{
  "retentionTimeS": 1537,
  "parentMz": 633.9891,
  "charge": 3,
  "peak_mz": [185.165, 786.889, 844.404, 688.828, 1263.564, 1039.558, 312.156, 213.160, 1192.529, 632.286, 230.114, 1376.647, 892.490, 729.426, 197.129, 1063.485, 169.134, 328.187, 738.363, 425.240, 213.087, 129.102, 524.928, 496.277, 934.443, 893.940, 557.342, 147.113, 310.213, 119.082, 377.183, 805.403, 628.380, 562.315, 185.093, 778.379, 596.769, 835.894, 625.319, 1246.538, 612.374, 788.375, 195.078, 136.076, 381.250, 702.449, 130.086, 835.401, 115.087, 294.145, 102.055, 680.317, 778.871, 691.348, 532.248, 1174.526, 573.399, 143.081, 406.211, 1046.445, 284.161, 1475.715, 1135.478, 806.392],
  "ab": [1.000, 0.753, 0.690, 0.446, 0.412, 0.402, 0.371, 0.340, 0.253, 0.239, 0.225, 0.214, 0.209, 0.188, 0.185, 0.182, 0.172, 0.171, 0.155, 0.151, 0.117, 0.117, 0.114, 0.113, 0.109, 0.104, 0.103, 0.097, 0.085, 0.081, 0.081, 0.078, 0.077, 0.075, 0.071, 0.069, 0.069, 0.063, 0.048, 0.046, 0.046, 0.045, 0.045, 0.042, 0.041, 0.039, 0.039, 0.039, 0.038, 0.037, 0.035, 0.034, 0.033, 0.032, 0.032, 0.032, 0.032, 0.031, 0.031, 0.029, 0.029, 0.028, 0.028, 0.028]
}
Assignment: LVDPVLAEEENERMQK, probability 99%
Matched intensity: 78%; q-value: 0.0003; Protein's organism: Cellulophaga lytica; Neutral mass: 1898.945 Da
Interpreted peaks: 147.113: y1 | 406.211: y3 | 562.315: y4 | 805.403: y6 | 934.443: y7 | 1063.485: y8 | 532.248: y8^2 | 1192.529: y9 | 596.769: y9^2 | 1263.564: y10 | 632.286: y10^2 | 1376.647: y11 | 688.828: y11^2 | 1475.715: y12 | 738.363: y12^2 | 786.889: y13^2 | 524.928: y13^3 | 844.404: y14^2 | 893.940: y15^2 | 213.160: b2 | 328.187: b3 | 425.240: b4 | 129.102: y1-H2O | 130.086: y1-NH3 | 788.375: y6-NH3 | 1174.526: y9-H2O | 1246.538: y10-NH3 | 680.317: y11-NH3^2 | 778.379: y13-NH3^2 | 835.401: y14-H2O^2 | 835.894: y14-NH3^2 | 185.165: a2 | 169.134: int. PV-CO | 185.093: int. DP-CO | 197.129: int. PV | 213.087: int. DP | 310.213: int. PVL | 312.156: int. VDP | 381.250: int. PVLA | 102.055: E immonium

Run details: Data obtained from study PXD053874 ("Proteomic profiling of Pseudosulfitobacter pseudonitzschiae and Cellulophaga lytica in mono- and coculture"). Species in the dataset: Cellulophaga lytica and Pseudosulfitobacter pseudonitzschiae. Recorded for this sample: material: cells from agar colonies; medium: RMAR agar (1.2% agar). enzyme=trypsin. The instrument was Orbitrap Exploris 480, and the fragmentation method was HCD.